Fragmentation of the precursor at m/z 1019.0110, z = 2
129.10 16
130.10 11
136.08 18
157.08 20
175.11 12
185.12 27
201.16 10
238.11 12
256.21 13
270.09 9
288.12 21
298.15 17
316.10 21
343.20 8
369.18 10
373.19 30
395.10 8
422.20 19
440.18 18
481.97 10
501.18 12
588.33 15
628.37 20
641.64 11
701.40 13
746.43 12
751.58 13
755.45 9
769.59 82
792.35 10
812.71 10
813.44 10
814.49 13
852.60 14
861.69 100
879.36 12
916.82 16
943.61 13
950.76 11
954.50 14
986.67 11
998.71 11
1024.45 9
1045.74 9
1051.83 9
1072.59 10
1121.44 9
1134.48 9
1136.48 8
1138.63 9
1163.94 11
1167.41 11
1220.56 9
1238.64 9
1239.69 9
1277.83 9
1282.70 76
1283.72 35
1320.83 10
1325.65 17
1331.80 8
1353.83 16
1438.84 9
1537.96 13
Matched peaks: y3 +PEK at 373.19, y4 +Q at 501.18, y5 +S at 588.33, y6 +L at 701.40, y7 +I at 814.49, y8 +E at 943.61, y9 +E at 1072.59, y11 +PI at 1282.70, y12 +A at 1353.83, y14 +PS at 1537.96, y14^2+ at 769.59, y16^2+ +PS at 861.69, y17^2+ +W at 954.50, b2 +EW at 316.10, b7 at 755.45, y1-H2O at 129.10, b2-H2O at 298.15, b3-H2O at 395.10, a2 at 288.12, y16-H2O^2+ or b8 at 852.60, y11 13C at 1283.72
Likeliest peptide: EWPSPSAPIEEILSQPEK 99%
PTMs: none | Calculated mass: 2036.0102 Da | Explained intensity: 52% | Cleavages seen: 12 of 17 | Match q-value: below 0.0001 | Neutral mass: 2036.007 Da | Order not fixed by the main ion series: P3-S4, P5-S6, P8-I9, P16-K18

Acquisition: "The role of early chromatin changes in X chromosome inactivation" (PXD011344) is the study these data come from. The material is from Mus musculus. Sample details: strain: TX1072 female embryonic stem cell line or derived clone; material: embryonic stem cell nuclear extract; extract: anti-FLAG immunoprecipitation, on-bead digest. Protease used: trypsin. Instrument = Orbitrap Fusion; fragmentation = HCD. MS2 resolution: low (0.5 m/z tolerance).